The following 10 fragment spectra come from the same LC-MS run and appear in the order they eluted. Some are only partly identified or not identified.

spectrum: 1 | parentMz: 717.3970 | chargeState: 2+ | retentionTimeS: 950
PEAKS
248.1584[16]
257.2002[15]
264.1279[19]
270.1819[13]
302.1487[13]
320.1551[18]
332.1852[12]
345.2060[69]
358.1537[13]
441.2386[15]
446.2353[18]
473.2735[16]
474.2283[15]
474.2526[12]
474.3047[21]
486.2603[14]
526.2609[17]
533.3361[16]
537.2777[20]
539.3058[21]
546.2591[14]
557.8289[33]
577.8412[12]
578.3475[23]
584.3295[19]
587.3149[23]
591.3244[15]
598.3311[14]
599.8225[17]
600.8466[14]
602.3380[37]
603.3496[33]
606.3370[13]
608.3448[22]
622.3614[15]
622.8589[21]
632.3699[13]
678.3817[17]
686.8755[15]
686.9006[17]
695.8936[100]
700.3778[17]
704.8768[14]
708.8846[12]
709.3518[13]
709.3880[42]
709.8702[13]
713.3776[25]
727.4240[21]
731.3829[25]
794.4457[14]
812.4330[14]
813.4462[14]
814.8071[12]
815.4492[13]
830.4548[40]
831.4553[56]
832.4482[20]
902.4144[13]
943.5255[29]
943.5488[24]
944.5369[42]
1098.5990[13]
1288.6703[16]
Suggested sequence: FATK[Carbamyl]LVEEKPTK, probability 85%
Mods: carbamylation on K4
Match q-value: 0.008
Peaks accounted for:
345.2060	y3
830.4548	y7
602.3380	y5
557.8289	y9++
731.3829	y6
713.3776	y6-H2O
943.5488	y8
587.3149	b5-NH3
608.3448	y10++
832.4482	b7
584.3295	y5-H2O
320.1551	b3
599.8225	y10-NH3++
248.1584	y2
474.2283	b4-NH3
812.4330	y7-H2O
302.1487	b3-H2O
708.8846	precursor-NH3++

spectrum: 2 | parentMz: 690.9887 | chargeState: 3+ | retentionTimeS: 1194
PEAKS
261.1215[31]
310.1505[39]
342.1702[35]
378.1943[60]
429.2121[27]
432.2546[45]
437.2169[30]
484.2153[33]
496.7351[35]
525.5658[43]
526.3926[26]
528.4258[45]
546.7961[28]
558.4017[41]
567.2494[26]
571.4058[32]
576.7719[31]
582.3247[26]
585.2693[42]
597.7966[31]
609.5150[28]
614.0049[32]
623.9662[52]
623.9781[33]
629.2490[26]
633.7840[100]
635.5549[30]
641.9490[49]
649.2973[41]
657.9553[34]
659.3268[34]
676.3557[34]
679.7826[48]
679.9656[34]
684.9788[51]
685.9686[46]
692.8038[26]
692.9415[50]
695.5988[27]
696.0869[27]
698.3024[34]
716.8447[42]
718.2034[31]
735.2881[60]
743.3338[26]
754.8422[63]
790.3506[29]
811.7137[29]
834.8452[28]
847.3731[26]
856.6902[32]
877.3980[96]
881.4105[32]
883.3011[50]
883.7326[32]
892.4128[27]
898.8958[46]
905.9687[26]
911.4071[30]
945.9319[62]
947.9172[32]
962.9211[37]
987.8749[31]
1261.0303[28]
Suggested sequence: QAQQERD[Dehydrated]ELADEIANSSGK, probability 10%; alternatively QAQQERDE[Dehydrated]LADEIANSSGK, probability 10%; alternatively QAQQE[Dehydrated]RDELADEIANSSGK, probability 5%; alternatively QAQQERDELAD[Dehydrated]EIANSSGK, probability 5%
Localization is not certain.
Peaks accounted for (first sequence):
633.7840	b11++
754.8422	b13++
378.1943	y4
684.9788	precursor-H2O+++
310.1505	b3-H2O
962.9211	b18++
676.3557	y7
659.3268	y7-NH3
698.3024	b12++
484.2153	b8++
790.3506	b14++
847.3731	b15++
567.2494	b5-H2O

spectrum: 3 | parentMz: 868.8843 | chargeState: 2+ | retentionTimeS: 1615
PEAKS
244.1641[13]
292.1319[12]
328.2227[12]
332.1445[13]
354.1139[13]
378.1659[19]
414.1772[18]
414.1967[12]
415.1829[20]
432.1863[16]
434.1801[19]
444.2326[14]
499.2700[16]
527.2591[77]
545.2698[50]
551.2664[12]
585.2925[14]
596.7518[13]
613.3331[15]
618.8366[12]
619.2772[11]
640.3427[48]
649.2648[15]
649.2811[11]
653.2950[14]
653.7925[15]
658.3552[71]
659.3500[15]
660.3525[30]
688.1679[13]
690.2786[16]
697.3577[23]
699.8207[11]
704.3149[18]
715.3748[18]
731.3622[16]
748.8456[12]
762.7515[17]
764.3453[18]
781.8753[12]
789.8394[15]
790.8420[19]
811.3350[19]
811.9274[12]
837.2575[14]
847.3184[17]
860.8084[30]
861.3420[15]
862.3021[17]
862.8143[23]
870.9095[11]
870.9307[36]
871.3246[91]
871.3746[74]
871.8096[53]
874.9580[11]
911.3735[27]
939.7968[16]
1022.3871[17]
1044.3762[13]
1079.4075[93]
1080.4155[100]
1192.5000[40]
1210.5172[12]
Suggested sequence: no peptide assigned

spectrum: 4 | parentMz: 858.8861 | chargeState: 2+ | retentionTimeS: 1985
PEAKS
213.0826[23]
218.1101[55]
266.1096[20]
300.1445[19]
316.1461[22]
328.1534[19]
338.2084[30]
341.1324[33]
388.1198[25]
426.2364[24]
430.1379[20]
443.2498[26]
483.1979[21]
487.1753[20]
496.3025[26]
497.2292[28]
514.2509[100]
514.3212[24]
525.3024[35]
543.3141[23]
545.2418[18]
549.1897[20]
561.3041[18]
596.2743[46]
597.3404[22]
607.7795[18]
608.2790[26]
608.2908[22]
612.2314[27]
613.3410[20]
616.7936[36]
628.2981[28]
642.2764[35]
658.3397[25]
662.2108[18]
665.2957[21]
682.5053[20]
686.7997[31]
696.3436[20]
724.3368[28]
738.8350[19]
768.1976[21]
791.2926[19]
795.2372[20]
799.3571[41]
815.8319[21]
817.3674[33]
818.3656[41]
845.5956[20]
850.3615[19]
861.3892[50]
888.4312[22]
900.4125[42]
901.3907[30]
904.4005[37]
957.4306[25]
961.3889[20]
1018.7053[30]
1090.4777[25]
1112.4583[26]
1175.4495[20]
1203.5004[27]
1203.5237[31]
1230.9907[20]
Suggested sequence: EILSVDC[Carbamidomethyl]SANNPAQAQ, probability 80%
Peaks accounted for:
514.2509	y5
218.1101	y2
900.4125	y9
799.3571	b7-H2O
904.4005	b8
817.3674	b7
1203.5237	b11
338.2084	b3-H2O
497.2292	y5-NH3
628.2981	y6
443.2498	b4
957.4306	b9-H2O
1175.4495	y11

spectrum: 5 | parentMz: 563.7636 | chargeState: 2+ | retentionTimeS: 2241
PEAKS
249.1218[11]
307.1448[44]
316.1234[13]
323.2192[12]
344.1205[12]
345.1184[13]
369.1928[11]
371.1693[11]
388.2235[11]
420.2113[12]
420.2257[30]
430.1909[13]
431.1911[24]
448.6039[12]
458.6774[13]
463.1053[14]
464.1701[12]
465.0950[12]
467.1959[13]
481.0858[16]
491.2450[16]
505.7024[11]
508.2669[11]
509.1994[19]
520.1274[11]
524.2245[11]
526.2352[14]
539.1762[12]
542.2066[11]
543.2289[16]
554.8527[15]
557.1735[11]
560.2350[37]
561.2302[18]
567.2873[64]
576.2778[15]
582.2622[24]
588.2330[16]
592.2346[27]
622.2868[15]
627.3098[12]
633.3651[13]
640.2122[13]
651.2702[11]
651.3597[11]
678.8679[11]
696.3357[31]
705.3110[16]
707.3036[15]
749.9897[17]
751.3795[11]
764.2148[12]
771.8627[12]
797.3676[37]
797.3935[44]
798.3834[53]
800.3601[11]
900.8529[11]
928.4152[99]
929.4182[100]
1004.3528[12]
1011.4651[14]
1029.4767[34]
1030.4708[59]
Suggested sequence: PTMTEFLC[Carbamidomethyl]K, probability 99%
Mods: carbamidomethylation on C8
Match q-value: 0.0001
Peaks accounted for:
929.4182	y7 iso1
928.4152	y7
567.2873	y4
307.1448	y2
797.3935	y6
560.2350	b5
1029.4767	y8
696.3357	y5
420.2257	y3
431.1911	b4
491.2450	internal TEFL
707.3036	b6
1011.4651	y8-H2O

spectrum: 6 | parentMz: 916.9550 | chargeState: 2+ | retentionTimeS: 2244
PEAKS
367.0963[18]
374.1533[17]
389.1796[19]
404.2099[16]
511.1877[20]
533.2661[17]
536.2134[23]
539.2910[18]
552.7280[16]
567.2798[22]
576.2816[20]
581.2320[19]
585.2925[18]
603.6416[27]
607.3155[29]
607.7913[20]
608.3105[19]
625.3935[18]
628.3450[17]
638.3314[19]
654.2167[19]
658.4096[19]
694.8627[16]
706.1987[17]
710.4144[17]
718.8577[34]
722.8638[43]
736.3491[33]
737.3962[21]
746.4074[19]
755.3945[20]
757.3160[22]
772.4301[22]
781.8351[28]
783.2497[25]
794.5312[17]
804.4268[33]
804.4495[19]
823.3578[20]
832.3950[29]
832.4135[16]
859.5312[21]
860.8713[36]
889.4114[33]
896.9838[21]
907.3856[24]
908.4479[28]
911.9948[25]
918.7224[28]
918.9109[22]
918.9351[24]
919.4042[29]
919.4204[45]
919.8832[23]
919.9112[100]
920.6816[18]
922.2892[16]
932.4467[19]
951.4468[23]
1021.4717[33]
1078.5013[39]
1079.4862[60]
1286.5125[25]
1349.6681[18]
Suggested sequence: AVW[Dioxidation]GPLVGAVDQGTSSTR, probability 40%
Peaks accounted for:
722.8638	y15++
1078.5013	y11
1021.4717	y10
736.3491	y7
908.4479	precursor-NH3++
737.3962	b7-H2O
755.3945	b7
389.1796	b3
932.4467	y9-H2O
608.3105	y6
638.3314	b6-H2O
533.2661	y5-H2O

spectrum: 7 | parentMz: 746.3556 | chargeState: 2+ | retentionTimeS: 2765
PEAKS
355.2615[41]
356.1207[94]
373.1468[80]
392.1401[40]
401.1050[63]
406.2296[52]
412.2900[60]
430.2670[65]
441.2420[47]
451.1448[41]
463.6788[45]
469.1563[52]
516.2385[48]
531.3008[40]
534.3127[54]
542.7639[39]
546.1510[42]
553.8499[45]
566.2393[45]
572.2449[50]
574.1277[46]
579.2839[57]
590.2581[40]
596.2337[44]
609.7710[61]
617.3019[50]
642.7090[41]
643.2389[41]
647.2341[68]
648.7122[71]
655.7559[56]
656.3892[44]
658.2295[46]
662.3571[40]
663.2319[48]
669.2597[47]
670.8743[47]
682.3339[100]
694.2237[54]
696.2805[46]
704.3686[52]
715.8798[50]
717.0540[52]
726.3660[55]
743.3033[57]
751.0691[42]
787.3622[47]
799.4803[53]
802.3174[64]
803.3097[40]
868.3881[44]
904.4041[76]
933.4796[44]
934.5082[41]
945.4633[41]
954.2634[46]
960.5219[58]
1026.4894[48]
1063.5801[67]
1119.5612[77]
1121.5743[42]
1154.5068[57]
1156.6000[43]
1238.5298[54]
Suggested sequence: unassigned

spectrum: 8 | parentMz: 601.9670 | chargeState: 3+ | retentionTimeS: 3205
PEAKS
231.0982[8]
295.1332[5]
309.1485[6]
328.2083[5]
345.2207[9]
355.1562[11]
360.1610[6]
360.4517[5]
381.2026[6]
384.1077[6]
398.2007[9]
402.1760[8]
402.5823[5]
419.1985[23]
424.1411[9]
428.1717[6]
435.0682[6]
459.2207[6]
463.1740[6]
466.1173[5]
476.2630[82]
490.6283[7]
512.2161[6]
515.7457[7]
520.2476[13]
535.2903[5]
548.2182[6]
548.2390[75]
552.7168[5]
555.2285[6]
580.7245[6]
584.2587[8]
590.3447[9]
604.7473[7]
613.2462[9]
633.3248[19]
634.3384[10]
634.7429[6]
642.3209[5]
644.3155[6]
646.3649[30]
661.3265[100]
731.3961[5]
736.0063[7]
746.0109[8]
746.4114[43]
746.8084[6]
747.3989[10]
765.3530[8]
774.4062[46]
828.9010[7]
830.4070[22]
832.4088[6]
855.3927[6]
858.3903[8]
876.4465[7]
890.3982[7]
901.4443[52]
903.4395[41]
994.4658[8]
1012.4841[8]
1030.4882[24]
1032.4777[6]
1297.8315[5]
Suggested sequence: RFDEILEAS[Dehydrated]DGIMVAR, probability 50%; alternatively RFDEILEASD[Dehydrated]GIMVAR, probability 40%
Localization is not certain.
Peaks accounted for (first sequence):
661.3265	b5
476.2630	y4
548.2390	b4
901.4443	y9
774.4062	b6
746.4114	a6
903.4395	b7
646.3649	y6
1030.4882	y10
419.1985	b3
830.4070	y8
633.3248	a5
520.2476	a4
355.1562	internal S[Dehydrated]DGI
345.2207	y3
1012.4841	y10-H2O
402.1760	b3-NH3
515.7457	y10++
381.2026	y7++

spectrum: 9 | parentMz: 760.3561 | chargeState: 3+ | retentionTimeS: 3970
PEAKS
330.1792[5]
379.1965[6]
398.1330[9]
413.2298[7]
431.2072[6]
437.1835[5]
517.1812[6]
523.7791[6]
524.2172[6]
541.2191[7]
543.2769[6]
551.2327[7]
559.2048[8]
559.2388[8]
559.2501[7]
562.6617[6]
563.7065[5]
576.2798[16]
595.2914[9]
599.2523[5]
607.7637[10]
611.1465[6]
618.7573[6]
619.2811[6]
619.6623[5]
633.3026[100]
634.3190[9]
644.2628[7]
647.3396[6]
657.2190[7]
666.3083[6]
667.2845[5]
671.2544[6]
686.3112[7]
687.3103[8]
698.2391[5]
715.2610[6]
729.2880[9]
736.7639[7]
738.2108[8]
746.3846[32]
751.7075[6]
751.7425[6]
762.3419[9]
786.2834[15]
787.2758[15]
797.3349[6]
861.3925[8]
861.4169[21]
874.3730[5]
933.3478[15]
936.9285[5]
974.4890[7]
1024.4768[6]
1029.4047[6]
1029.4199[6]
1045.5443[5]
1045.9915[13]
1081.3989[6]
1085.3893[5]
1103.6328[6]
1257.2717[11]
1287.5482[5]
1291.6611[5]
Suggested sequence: STPDGTENGDFLALDLGGT[Dehydrated]NFR, probability 35%
Peaks accounted for:
633.3026	y6
746.3846	y7
861.4169	y8
576.2798	y5
1045.9915	y20++
559.2388	b6
974.4890	y9
541.2191	b6-H2O
559.2501	y5-NH3
431.2072	y8++
1287.5482	b13-H2O
1045.5443	y10

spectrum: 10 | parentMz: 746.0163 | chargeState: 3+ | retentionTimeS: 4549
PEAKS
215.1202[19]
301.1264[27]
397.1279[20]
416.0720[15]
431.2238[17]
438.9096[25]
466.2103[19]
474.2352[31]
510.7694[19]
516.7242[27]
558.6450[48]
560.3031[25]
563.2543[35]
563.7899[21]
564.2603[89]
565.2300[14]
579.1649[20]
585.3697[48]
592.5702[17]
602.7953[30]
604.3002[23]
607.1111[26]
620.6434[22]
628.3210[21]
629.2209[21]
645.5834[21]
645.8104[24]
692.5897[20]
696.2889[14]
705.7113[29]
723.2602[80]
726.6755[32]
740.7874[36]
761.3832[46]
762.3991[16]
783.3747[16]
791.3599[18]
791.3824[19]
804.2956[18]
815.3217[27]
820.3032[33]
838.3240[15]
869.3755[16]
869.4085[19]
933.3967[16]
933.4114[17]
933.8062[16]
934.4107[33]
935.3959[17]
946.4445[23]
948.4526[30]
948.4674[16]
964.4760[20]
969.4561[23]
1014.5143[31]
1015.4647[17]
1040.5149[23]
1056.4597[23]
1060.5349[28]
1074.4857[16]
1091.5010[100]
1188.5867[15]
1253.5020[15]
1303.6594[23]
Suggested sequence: YGPM[Oxidation]EEPLVIEK[Carbamyl]DLPHYF, probability 40%
Peaks accounted for:
1091.5010	y8
723.2602	b6
563.2543	y4
820.3032	b7
602.7953	y9++
1303.6594	y10
466.2103	y3
791.3824	y6
1074.4857	y8-NH3
933.3967	b8

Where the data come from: Sample conditions: organism: Macaca fascicularis; material: sperm. Proteins were cut into peptides with trypsin. Acquisition was done on timsTOF Pro.